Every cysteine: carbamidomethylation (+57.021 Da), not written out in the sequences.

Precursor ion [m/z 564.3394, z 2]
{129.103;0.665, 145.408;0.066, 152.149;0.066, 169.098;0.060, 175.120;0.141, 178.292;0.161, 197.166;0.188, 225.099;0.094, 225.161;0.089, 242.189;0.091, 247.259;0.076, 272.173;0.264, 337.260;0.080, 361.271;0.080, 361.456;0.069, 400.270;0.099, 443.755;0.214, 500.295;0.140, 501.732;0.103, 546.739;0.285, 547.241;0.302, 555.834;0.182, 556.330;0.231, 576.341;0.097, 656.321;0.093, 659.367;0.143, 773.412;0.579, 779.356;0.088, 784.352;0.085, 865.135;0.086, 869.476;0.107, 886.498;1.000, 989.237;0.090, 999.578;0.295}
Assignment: KIINQMKPR 99%
Modifications: none
Monoisotopic mass: 1126.6645 Da
Mass error: -0.2 ppm
Explained intensity: 57%
Bonds covered: 7 of 8
Taxon: Homo sapiens
Precursor neutral mass: 1126.664 Da
Order not shown by the fragments: Q5-M6
Annotation: 175.120 is y1 | 272.173 is y2 | 400.270 is y3 | 659.367 is y5 | 773.412 is y6 | 886.498 is y7 | 443.755 is y7^2+ | 999.578 is y8 | 500.295 is y8^2+ | 242.189 is b2 | 869.476 is y7-NH3 | 225.161 is b2-NH3 | 337.260 is b3-H2O | 555.834 is precursor-NH3^2+ | 556.330 is precursor-NH3^2+ iso1

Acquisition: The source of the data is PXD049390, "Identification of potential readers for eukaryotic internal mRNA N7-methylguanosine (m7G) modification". This one is from Homo sapiens. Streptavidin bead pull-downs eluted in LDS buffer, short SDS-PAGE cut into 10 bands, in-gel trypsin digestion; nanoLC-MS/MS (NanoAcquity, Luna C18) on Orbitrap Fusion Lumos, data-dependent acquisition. Enzymatic digestion was performed using trypsin. Data acquired on Orbitrap Fusion Lumos.